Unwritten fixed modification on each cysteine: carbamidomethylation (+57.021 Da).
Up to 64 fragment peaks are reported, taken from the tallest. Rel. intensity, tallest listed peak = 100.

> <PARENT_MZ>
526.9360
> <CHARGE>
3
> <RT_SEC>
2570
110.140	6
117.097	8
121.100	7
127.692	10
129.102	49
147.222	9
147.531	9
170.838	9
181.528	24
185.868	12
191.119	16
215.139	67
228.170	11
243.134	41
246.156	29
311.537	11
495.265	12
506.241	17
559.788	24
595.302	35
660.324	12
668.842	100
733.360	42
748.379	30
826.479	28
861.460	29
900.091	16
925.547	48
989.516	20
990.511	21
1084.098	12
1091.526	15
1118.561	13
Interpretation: IEFAEQINKMEAR, probability 99%
Theoretical neutral mass: 1577.7872 Da | Mass error: -0.6 ppm | Bond coverage: 9 of 12 | Protein: Pinin (PNN, Q9H307) | Organism: Homo sapiens | Order not shown by the fragments: N8-K9, M10-E11, A12-R13
Labelled peaks: a2 = 215.139; b2 = 243.134; y2 = 246.156; y8++ = 495.265; y4 = 506.241; y9++ = 559.788; y10++ = 595.302; y11-NH3++ = 660.324; y11++ = 668.842; y12++ = 733.360; y6 = 748.379; y7 = 861.460; y8 = 989.516; y8 iso1 = 990.511; y9 = 1118.561

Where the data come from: Sample species: Homo sapiens. Sample details: strain: HAP1; material: cells; genotype: ADO knockout, transfected with JUNB-FLAG plasmid; health: chronic myelogenous leukemia derived cell line; treatment: non-targeting control siRNA; dose: 25 nM siRNA; medium: IMDM; extract: JUNB-FLAG immunoprecipitation (Flag-Trap), Arg-C digest. Mass spectrometer Orbitrap Eclipse, fragmentation HCD.